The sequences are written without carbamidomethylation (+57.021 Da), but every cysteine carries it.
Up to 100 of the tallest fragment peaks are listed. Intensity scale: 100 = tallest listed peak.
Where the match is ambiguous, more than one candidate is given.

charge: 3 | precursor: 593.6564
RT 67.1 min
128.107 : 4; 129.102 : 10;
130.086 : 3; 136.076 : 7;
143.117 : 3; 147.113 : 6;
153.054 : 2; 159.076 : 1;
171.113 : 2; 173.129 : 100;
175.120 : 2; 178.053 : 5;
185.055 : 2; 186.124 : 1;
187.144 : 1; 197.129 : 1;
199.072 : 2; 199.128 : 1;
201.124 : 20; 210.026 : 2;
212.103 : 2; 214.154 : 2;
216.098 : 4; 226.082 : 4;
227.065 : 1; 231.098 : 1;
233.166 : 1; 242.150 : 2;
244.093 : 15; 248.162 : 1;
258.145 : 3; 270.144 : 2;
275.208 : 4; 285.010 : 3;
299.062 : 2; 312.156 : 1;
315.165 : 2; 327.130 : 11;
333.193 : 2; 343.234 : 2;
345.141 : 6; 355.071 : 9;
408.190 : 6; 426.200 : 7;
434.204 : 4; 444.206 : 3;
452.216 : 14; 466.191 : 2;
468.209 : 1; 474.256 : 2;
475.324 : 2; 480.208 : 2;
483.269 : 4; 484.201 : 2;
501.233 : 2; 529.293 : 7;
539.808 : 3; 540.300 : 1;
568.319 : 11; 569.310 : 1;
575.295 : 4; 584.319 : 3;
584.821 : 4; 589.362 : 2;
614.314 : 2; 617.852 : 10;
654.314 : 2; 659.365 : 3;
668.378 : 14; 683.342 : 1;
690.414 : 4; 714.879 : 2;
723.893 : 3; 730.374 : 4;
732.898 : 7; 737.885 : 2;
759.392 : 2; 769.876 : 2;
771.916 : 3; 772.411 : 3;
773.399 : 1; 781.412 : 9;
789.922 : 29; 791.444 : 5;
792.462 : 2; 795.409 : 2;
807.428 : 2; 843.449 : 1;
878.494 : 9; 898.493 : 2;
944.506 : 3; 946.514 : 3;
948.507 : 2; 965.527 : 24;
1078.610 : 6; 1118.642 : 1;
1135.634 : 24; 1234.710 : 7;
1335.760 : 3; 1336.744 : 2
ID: SINETVGLSSTTNTVKK, high
PTMs: none
Explained intensity: 70%
Protein: m7GpppN-mRNA hydrolase (DCP2, P53550)
Residues: 682-698
Observed mass: 1777.947 Da
Residues the ladder does not order: S1-I2, S10-T11, T14-V15
Marked peaks:
mz,ion
129.102,y1-H2O
130.086,y1-NH3
143.117,int GL-CO
147.113,y1
171.113,int GL
173.129,a2
201.124,b2
216.098,int TN
226.082,int NE-H2O
231.098,int ET
244.093,int NE
258.145,int TVG
275.208,y2
315.165,b3
327.130,int NET-H2O
345.141,int NET
426.200,b4-H2O
444.206,b4
474.256,y9-H2O++
475.324,y4
483.269,y9++
539.808,y10++
568.319,y11++
589.362,y5
617.852,y12++
659.365,y13-H2O++
668.378,y13++
683.342,b7-H2O
690.414,y6
723.893,y14-H2O++
732.898,y14++
781.412,y15-NH3++
789.922,y15++
878.494,y8
948.507,y9-NH3
965.527,y9
1078.610,y10
1135.634,y11
1234.710,y12
1335.760,y13

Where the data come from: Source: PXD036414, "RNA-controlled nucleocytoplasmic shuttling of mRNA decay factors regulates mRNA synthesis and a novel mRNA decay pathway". Sample from Saccharomyces cerevisiae. FLAG-tagged Xrn1 interactome affinity purified from yeast, separated by SDS-PAGE, in-gel trypsin digestion, LC-MS/MS on Q Exactive. The sample: treatment: anti-FLAG pull-down (bait Xrn1-FLAG); extract: SDS-PAGE in-gel tryptic digest. The digestion used trypsin. Mass spectrometer: Q Exactive. Fragmentation method: HCD.